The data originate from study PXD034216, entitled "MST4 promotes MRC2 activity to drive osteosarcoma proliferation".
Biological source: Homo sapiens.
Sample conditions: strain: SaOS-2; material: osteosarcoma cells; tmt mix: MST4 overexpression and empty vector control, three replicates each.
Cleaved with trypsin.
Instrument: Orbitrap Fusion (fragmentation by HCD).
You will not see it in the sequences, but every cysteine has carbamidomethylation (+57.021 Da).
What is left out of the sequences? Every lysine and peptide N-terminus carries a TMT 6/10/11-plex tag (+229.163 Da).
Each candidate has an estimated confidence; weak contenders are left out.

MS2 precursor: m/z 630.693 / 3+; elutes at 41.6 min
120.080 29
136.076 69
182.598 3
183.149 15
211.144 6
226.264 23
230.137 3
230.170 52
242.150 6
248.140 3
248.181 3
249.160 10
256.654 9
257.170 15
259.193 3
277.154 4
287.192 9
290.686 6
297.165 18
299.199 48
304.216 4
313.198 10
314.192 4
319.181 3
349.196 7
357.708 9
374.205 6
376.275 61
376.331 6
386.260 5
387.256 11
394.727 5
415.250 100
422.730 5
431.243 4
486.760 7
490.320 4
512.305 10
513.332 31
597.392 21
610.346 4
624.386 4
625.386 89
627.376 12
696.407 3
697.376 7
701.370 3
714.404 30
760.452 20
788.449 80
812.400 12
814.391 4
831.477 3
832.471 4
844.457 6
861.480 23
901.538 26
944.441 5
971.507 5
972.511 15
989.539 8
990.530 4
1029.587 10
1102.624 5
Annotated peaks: 376.275: y1+ +K; 513.332: y2+ +H; 257.170: y2++; 627.376: y3+ +N; 314.192: y3++; 714.404: y4+ +S; 357.708: y4++; 861.480: y5+ +F; 431.243: y5++; 989.539: y6+ +Q; 1102.624: y7+ +I; 287.192: b1+ +G; 415.250: b2+ +Q; 512.305: b3+ +P; 625.386: b4+ +I; 788.449: b5+ +Y; 901.538: b6+ +I; 1029.587: b7+ +Q; 610.346: y3-NH3+; 696.407: y4-H2O+; 697.376: y4-NH3+; 349.196: y4-NH3++; 844.457: y5-NH3+; 422.730: y5-NH3++; 972.511: y6-NH3+; 486.760: y6-NH3++; 259.193: a1+; 387.256: a2+; 597.392: a4+; 760.452: a5+; 183.149: PI-CO internal; 211.144: PI internal; 242.150: IQ internal; 249.160: IY-CO internal; 277.154: IY internal; 374.205: PIY internal; 120.080: F immonium; 136.076: Y immonium; 230.170: intact tag
Best hit: GQPIYIQFSNHK
Confidence in the match: very high, 99%
Could also be: nothing close
Monoisotopic mass: 1889.0565 Da
Backbone bonds with an ion: 11 of 11
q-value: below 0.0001
Protein match: Polypyrimidine tract-binding protein 1 (PTBP1, P26599)
Location: 123-134
Species: Homo sapiens